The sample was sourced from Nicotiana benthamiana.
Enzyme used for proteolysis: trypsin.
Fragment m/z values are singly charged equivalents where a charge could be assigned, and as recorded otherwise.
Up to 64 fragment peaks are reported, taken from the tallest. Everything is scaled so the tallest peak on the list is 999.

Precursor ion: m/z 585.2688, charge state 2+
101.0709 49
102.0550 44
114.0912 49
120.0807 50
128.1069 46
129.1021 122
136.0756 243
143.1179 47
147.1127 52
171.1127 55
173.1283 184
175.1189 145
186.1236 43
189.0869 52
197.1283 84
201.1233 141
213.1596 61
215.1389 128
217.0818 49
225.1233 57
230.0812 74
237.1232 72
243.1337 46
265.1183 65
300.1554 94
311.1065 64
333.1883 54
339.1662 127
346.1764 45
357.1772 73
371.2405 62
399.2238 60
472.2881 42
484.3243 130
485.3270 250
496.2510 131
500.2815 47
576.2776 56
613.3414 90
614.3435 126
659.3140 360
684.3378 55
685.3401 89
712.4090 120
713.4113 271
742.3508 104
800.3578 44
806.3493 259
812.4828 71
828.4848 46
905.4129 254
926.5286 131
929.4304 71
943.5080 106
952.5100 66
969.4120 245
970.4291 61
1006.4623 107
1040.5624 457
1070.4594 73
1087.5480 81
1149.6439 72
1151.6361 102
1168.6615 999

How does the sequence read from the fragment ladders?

Neutral mass 1168.523 Da (precursor m/z 585.2688, 2+).

y series, read from the C-terminus, beginning at water plus a proton (19.018):
y1 175.1189: +156.1011 = R
y3 333.1883: +158.0694 = perhaps A + S, or G + T (order unknown)
y4 496.2510: +163.0627 = Y
y5 659.3140: +163.0630 = Y
y6 806.3493: +147.0353 = M(+15.99)
y7 969.4120: +163.0627 = Y
y8 1070.4594: +101.0474 = T
From the last y ion to the intact peptide (MH+): 99.07 = V

So far the sequence reads VTYM[Oxidation]YY[gap 158.0694]R, with masses in place of the unread parts.

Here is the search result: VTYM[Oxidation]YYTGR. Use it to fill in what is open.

TG weighs 158.069, for the gap of 158.0694.
Its calculated mass is 1168.522 Da, and the precursor gives 1168.523.

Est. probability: 99%
Fragment matches:
mz,ion
136.0756,immonium Y
173.1283,a2
175.1189,y1
201.1233,b2
333.1883,y3
346.1764,b3-H2O
496.2510,y4
659.3140,y5
742.3508,y6-CH4SO
806.3493,y6
905.4129,y7-CH4SO
969.4120,y7
1006.4623,y8-CH4SO
1070.4594,y8